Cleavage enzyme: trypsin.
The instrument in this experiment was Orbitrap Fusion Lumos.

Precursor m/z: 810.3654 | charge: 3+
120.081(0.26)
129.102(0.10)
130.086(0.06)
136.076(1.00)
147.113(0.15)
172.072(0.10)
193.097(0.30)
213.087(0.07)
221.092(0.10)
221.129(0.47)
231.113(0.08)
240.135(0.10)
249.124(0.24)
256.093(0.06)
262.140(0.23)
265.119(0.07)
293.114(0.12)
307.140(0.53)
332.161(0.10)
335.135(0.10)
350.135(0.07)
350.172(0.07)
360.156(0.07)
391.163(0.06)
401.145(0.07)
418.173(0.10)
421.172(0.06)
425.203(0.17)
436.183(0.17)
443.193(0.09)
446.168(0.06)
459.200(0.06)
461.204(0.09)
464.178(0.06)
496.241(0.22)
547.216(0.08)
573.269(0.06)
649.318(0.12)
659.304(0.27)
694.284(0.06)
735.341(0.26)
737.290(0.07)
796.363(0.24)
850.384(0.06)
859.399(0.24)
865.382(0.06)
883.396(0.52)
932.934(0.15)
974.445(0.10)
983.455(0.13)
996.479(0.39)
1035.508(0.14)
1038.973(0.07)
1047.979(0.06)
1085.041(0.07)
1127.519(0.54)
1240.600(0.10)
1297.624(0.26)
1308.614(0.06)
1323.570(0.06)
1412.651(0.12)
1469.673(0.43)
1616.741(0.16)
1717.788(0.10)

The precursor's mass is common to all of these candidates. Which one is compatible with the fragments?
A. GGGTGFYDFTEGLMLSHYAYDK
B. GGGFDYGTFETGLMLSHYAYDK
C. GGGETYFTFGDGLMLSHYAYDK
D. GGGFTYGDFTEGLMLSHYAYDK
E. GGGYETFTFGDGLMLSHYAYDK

E
The number of matched b and y ions is 13 for A, 13 for B, 20 for C, 13 for D and 24 for E.

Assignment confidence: near certain
Matched peaks: y1 147.113, y2 262.140, y3 425.203, y4 496.241, y5 659.304, y6 796.363, y7 883.396, y8 996.479, y9 1127.519, y10 1240.600, y11 1297.624, y11(2+) 649.318, y12 1412.651, y13 1469.673, y13(2+) 735.341, y14 1616.741, y15 1717.788, y15(2+) 859.399, y16(2+) 932.934, y17(2+) 983.455, y18(2+) 1047.979, b3 172.072, b4 335.135, b5 464.178, y1-18 129.102, y1-17 130.086, y7-18 865.382, y17-18(2+) 974.445, y18-18(2+) 1038.973, b5-18 446.168, b6-18 547.216, b7-18 694.284, a4 307.140, a5 436.183, int GY-28 193.097, int GY 221.092, int TF-28 221.129, int TF-18 231.113, int TF 249.124, int YE-28 265.119, int YE 293.114, int TFT-18 332.161, int GYE 350.135, int TFT 350.172, int TFGD 421.172, int SHYA 459.200, F immonium 120.081, Y immonium 136.076